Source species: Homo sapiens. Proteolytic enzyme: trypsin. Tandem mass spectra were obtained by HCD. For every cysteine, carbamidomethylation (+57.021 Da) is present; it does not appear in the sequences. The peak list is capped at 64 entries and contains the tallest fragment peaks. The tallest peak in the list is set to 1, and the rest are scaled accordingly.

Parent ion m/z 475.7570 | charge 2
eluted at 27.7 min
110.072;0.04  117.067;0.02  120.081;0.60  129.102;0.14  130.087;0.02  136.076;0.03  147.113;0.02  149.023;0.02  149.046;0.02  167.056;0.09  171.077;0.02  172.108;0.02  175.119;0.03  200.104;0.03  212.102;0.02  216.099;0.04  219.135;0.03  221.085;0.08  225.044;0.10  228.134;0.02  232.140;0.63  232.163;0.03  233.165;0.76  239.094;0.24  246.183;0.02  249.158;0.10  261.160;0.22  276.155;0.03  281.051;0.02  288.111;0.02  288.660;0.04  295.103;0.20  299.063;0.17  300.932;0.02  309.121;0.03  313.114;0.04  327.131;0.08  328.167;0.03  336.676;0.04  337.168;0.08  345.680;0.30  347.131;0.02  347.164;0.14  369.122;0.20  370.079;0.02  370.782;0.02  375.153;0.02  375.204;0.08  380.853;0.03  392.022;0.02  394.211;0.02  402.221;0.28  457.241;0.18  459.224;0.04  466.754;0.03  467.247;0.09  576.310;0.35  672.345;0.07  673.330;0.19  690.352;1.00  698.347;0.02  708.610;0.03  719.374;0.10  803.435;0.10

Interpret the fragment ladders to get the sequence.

With m/z 475.7570 and charge 2+, the precursor has a neutral mass of 949.499 Da.

y ladder, starting at 19.018 for water plus a proton, read from the C-terminus:
y1 175.119: +156.101 = R
y2 232.140: +57.021 = G
y3 347.164: +115.024 = D
y5 576.310: +229.146 = maybe K + T; order not shown
y6 690.352: +114.042 = N
y7 803.435: +113.083 = L/I
From the last y ion up to MH+: 147.07 = F

Series: b; read from: N-terminus; start: a proton (1.007):
b2 261.160: +260.153 = maybe F + L/I; order not shown
b3 375.204: +114.044 = N
b? 719.374: +344.170 = an unread stretch
What is left from the last b ion to MH+ less water: 213.12 = maybe G + R, or N + V; order not shown

Partial sequence: FLN{229.146}DGR. L stands for leucine or isoleucine, which have the same mass.

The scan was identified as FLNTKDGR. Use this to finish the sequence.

229.146 Da is TK, whose residues add up to 229.143.
Whole peptide: calculated 949.498 Da, measured 949.499.

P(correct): 99%
Explained peaks:
| m/z | ion |
|---|---|
| 690.35 | y6 |
| 233.17 | a2 |
| 232.14 | y2 |
| 120.08 | immonium F |
| 576.31 | y5 |
| 345.68 | y6(2+) |
| 402.22 | y7(2+) |
| 261.16 | b2 |
| 673.33 | y6-NH3 |
| 347.16 | y3 |
| 719.37 | b6 |
| 803.44 | y7 |
| 467.25 | precursor-NH3(2+) |
| 375.20 | b3 |
| 337.17 | y6-NH3(2+) |
| 672.35 | y6-H2O |
| 336.68 | y6-H2O(2+) |
| 288.66 | y5(2+) |
| 459.22 | b4-NH3 |
| 216.10 | internal-NT |
| 175.12 | y1 |
| 466.75 | precursor-H2O(2+) |
| 228.13 | internal-LN |